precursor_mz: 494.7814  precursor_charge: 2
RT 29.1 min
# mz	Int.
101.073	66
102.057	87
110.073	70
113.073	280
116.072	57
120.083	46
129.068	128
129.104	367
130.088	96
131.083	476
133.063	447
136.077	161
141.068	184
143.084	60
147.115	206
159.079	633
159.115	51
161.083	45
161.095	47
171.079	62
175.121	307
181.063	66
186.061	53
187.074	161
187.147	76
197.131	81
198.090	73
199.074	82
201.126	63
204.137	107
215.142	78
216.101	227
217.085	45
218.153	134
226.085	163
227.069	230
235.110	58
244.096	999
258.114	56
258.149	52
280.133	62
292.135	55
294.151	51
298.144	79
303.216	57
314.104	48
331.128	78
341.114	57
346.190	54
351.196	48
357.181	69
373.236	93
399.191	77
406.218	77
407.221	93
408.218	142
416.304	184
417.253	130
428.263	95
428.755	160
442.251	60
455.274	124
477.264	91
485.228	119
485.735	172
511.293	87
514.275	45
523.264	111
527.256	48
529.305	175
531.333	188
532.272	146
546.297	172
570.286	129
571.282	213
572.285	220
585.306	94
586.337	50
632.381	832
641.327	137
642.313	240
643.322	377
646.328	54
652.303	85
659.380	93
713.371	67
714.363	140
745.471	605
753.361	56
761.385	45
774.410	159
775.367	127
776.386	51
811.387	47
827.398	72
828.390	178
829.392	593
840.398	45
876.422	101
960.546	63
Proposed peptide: DQITDIKR
How sure: 0.99
Mods: none | Formula: C41H73N13O15 | Calculated mass: 987.5349 Da | Share of listed intensity explained: 29% | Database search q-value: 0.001 | Organism: Carnobacterium maltaromaticum | Measured neutral mass: 987.548 Da | Order taken from the database: D1-Q2
Assigned peaks: 101.073: immonium Q, 175.121: y1, 216.101: a2, 226.085: b2-H2O, 227.069: b2-NH3, 244.096: b2, 303.216: y2, 357.181: b3, 373.236: y6^2, 416.304: y3, 428.263: y7-H2O^2, 428.755: y7-NH3^2, 531.333: y4, 632.381: y5, 745.471: y6
Likely co-fragmented peptide: TNDIENVGK, charge 2, m/z 495.25; its peaks: 147.115: y1, 204.137: y2, 331.128: b3, 417.253: y4, 546.297: y5, 659.380: y6, 774.410: y7

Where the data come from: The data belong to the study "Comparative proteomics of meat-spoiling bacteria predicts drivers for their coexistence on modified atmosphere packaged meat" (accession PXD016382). Proteins were cut into peptides with trypsin. Data were collected with HCD fragmentation on Q Exactive HF-X.